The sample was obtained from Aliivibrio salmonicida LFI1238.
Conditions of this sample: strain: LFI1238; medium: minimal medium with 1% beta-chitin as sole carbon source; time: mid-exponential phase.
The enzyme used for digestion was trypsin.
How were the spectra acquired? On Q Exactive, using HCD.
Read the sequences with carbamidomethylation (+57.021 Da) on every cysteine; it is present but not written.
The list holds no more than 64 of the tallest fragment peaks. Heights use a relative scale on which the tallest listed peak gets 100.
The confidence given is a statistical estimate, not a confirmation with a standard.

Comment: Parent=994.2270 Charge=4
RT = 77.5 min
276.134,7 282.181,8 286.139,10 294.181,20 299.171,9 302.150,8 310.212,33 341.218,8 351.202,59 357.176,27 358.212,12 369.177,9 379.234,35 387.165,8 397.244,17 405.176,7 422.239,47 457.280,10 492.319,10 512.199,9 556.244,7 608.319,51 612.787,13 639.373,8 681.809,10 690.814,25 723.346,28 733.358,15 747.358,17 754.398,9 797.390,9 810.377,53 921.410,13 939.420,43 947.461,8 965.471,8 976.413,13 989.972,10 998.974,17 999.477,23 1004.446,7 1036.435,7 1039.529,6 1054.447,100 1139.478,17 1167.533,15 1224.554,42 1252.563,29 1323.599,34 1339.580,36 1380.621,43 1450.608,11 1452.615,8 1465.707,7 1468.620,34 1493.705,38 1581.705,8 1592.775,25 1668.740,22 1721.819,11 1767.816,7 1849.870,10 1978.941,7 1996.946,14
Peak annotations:
276.134	internal QF
286.139	internal DGL
294.181	y2
302.150	b3-H2O
310.212	internal PIV
341.218	internal AGLV
351.202	y3
357.176	internal VEQ
358.212	internal FPI
387.165	internal EQF-H2O
397.244	internal PIVS
405.176	internal EQF
422.239	y4
457.280	internal FPIV
608.319	y5
639.373	internal PIVSIE
681.809	b12-H2O^2+
690.814	b12^2+
723.346	y6
747.358	b13^2+
810.377	y7
921.410	y8-H2O
939.420	y8
976.413	b8
989.972	parent-NH3^4+
998.974	b17^2+
999.477	b17^2+ 13C
1036.435	y9-H2O
1054.447	y9
1139.478	b9
1167.533	y10
1224.554	y11
1252.563	b10
1323.599	b11
1339.580	y12
1380.621	b12
1450.608	y13-H2O
1465.707	a13
1468.620	y13
1493.705	b13
1581.705	y14
1592.775	b14
1668.740	y15
1721.819	b15
1767.816	y16
1849.870	b16
1978.941	b17-H2O
1996.946	b17
Suggested sequence: FTAEEFNHYLAGLVEQFPIVSIEDGLDESDWAGFK (confidence 0.99)
Chemical formula: C184H261N41O58
Mass error: +1.4 ppm
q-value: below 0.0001
Observed mass: 3972.879 Da
Order not fixed by the main ion series: F1-H8, P18-I19, F34-K35